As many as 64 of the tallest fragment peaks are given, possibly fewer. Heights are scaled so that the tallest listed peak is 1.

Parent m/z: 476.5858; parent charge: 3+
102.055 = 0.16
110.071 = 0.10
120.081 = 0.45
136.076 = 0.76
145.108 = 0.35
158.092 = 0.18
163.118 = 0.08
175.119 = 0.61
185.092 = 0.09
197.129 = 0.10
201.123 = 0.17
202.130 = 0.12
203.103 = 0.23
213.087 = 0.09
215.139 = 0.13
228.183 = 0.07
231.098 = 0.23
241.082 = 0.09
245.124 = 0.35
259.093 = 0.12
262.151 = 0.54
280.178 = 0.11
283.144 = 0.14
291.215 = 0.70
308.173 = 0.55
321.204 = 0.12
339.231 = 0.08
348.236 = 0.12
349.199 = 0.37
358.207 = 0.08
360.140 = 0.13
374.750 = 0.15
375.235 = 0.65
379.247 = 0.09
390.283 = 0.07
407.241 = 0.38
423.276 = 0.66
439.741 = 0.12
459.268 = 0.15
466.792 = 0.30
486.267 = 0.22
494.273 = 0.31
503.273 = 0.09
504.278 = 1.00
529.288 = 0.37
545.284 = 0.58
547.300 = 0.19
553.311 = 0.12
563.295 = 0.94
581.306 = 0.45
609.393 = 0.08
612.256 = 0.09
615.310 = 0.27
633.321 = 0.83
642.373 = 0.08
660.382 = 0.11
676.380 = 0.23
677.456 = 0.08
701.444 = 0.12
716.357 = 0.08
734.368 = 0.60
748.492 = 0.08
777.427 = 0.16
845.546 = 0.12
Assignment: [iTRAQ4plex]-YVSSLTEEISR
Assignment confidence: very high, 99%
Molecular formula: C59[13C]3H102N15[15N]O22
Monoisotopic mass: 1426.7426 Da
Precursor mass error: -4.9 ppm
Explained intensity: 66%
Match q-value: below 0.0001
Source protein: Protein ERGIC-53 (Lman1, Q9D0F3)
Position in protein: 370-380
Neutral mass: 1426.736 Da
Annotation: 504.278 = y4 | 563.295 = b4-H2O | 633.321 = y5 | 136.076 = Imm-Y | 375.235 = y3 | 175.119 = y1 | 734.368 = y6 | 308.173 = b1 | 262.151 = y2 | 581.306 = b4 | 407.241 = b2 | 145.108 = cleaved tag | 245.124 = y2-NH3 | 494.273 = b3 | 615.310 = y5-H2O | 676.380 = b5-H2O | 231.098 = internal-TE | 203.103 = internal-TE-CO | 486.267 = y4-H2O | 158.092 = y1-NH3 | 201.123 = internal-SL | 102.055 = Imm-E | 777.427 = b6-H2O | 360.140 = internal-TEE | 215.139 = internal-LT | 259.093 = internal-EE | 553.311 = a4 | 280.178 = a1 | 197.129 = internal-LT-H2O | 213.087 = internal-TE-H2O | 241.082 = internal-EE-H2O | 379.247 = a2 | 716.357 = y6-H2O | 358.207 = y3-NH3

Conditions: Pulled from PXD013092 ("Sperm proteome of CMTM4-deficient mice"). Sample: Mus musculus. Experimental condition: material: sperm; itraq mix: Cmtm4 knockout and wild type. The peptides come from proteins digested with trypsin. The spectra were recorded on Q Exactive.